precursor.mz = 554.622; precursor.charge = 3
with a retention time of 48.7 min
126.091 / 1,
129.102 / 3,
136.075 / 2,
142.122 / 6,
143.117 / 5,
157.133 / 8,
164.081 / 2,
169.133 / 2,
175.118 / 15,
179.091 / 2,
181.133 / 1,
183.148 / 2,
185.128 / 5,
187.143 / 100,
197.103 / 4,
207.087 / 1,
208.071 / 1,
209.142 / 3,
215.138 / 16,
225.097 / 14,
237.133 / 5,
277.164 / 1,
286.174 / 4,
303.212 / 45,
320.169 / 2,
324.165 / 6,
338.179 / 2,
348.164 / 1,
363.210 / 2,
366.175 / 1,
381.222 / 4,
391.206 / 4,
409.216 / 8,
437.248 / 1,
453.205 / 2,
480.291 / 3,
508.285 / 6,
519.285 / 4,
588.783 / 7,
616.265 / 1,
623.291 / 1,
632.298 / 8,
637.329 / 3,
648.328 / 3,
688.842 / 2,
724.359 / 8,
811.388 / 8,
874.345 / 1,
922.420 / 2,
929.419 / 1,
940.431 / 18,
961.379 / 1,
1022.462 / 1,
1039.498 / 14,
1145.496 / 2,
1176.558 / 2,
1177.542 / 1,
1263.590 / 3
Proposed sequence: TIAISHVEYETDKR
Match confidence: 0.99
Mods: none | Backbone bonds with an ion: 11 of 13 | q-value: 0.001 | Protein: Elongation factor Tu (tufB, A0A0K2G9S8) | Location: 67-80 | Organism: Nitrospira moscoviensis | Precursor neutral mass: 1660.844 Da | Termini: one end was not made by the enzyme | Residues whose order the peaks leave open: T1-I2, T11-D12
Assigned peaks:
187.143  a(2)
303.212  y(2)
940.431  y(7)
215.138  b(2)
175.118  y(1)
1039.498  y(8)
225.097  int SH
157.133  int IA-CO
724.359  y(12)^2+
632.298  y(10)^2+
409.216  int AISH
811.388  y(6)
588.783  y(9)^2+
324.165  int SHV
185.128  int IA
237.133  int HV
197.103  int SH-CO
519.285  y(4)
286.174  b(3)
1263.590  y(10)
648.328  y(5)
453.205  int SHVE
338.179  int ISH
1176.558  y(9)
922.420  y(7)-H2O
136.075  imm(Y)
688.842  y(11)^2+
320.169  int ISH-H2O
348.164  int HVE-H2O
207.087  int SH-H2O
366.175  int HVE
623.291  y(10)-H2O^2+
437.248  int ISHV

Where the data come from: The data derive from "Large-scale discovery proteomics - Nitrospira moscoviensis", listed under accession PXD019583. This one is from Nitrospira moscoviensis. Recorded for this sample: run type: fraction series; strain: M-1; genome: NZ_CP011801.1; material: cells; medium: NOB mineral salts medium with nitrite; setting: membrane bioreactor, steady state; extract: soluble protein fraction, high pH reversed-phase fractionated; fraction: high pH fraction 6. Proteins were proteolysed with trypsin. Instrument: Q Exactive.